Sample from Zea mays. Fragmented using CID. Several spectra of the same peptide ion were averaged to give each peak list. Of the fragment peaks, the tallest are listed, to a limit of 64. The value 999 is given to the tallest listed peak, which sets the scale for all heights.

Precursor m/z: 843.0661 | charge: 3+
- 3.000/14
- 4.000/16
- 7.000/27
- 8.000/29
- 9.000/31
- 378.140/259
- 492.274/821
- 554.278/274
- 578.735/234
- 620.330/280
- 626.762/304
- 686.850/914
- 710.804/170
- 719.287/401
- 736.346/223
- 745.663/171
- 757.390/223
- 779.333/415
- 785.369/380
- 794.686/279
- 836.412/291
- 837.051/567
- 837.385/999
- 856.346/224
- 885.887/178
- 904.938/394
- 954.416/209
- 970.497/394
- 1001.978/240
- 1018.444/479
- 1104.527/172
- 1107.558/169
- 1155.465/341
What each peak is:
378.140 b3
492.274 y4
554.278 y10++
620.330 y5
626.762 b11++
686.850 y13++
710.804 b13++
719.287 b6
736.346 y21+++
757.390 y6
779.333 b14++
785.369 y22+++
836.412 y16++
837.051 p-H2O+++
837.385 p-NH3+++
856.346 b7
885.887 b17++
904.938 y17++
954.416 b18++
970.497 y9
1001.978 y19++
1018.444 b19++
1107.558 y10
1155.465 b10
Best hit: [Acetyl]-MFGFGHHGQNPPAHGGVHQPTFK (99%)
Elemental formula: C115H159N35O29S
Calculated mass: 2526.1764 Da
Explained intensity: 90%